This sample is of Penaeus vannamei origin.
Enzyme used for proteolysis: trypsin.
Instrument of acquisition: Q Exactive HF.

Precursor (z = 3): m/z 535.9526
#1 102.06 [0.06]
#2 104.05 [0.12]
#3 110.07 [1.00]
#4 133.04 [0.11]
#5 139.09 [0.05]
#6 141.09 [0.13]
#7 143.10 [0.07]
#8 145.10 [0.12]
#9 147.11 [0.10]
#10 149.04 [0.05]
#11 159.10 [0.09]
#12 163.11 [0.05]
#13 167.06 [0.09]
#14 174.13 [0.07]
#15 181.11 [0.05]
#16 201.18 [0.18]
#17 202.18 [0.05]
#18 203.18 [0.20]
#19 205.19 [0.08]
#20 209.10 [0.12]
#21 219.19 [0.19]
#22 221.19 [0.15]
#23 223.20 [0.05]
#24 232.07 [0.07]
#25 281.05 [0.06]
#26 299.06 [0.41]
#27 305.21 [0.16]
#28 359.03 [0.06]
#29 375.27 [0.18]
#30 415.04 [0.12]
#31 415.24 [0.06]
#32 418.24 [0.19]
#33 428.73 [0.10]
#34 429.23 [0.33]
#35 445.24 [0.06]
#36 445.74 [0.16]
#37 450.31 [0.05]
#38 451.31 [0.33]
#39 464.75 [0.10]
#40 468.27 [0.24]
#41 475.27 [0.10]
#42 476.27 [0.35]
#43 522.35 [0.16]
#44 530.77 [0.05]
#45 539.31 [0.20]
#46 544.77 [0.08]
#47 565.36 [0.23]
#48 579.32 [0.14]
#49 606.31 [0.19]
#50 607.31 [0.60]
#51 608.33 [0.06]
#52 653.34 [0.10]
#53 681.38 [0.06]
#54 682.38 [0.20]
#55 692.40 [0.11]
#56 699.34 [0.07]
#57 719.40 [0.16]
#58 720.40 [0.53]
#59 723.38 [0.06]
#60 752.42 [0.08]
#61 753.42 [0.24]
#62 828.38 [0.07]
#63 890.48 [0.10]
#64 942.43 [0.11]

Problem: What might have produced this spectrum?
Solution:
1. [+304.2054]-YAC[+57.0215]ENVNK[+304.2054] 0.99

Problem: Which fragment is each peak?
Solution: y1 at 451.31 | y2 at 565.36 | b1 at 468.27 | b2 at 539.31 | b3 at 699.34 | b4 at 828.38 | b5 at 942.43 | y5-17 at 890.48 | y5-17^2 at 445.74 | imm E at 102.06 | imm C(cam) at 133.04 | cleaved tag at 305.21

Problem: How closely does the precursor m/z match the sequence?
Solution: Error -5.1 ppm vs. calculated m/z 535.9553.